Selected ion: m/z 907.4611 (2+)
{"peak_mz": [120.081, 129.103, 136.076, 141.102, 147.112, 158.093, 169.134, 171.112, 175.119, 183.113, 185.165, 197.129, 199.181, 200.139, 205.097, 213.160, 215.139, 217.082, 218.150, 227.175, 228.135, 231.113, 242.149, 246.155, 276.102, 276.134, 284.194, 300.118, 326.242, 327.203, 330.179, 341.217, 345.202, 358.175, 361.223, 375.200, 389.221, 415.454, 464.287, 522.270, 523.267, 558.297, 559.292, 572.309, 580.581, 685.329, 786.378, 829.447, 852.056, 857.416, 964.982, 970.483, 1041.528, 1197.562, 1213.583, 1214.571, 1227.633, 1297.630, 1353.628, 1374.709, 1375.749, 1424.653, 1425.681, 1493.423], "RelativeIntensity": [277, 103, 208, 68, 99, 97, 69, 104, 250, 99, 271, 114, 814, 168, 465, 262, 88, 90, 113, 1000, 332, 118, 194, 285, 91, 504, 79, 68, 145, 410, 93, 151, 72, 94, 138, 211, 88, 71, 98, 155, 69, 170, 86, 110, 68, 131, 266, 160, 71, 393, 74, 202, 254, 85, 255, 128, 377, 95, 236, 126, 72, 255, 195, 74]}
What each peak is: 175.119: y1, 246.155: y2, 375.200: y3, 522.270: y4, 685.329: y5, 786.378: y6, 857.416: y7, 1041.528: y9, 1213.583: y11, 227.175: b2, 326.242: b3, 158.093: y1-NH3, 358.175: y3-NH3, 199.181: a2, 171.112: internal VA, 185.165: internal LV-CO, 213.160: internal LV, 228.135: internal VAG, 276.102: internal AGM[+15.9949], 284.194: internal LVA, 341.217: internal LVAG, 120.081: Imm-F, 136.076: Imm-Y
Best match: LLVAGM[+15.9949]GDALATYFEAR
Posterior probability: 99%
Alternative assignments: nothing close
Calculated monoisotopic mass: 1812.9080 Da
Intensity explained: 51%
Bonds covered: 11 of 16
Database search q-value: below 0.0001
Source protein: Glycerol dehydrogenase (gldA, B4EWZ4)
Position in protein: 164-180
Organism: Proteus mirabilis
Measured neutral mass: 1812.908 Da
Residues whose order the peaks leave open: A4-M6, G7-D8, A9-L10

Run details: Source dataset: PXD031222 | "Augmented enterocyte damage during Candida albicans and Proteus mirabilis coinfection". Organisms in this study: Candida albicans and Proteus mirabilis HI4320. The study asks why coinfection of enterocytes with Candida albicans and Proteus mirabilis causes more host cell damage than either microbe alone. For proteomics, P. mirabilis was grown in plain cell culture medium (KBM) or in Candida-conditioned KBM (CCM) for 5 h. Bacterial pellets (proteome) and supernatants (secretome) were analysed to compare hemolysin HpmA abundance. Sample conditions: strain: HI4320; medium: KBM cell culture medium; treatment: none (unconditioned medium); time: 5 h. The peptides result from digestion with trypsin. Run on Q Exactive HF.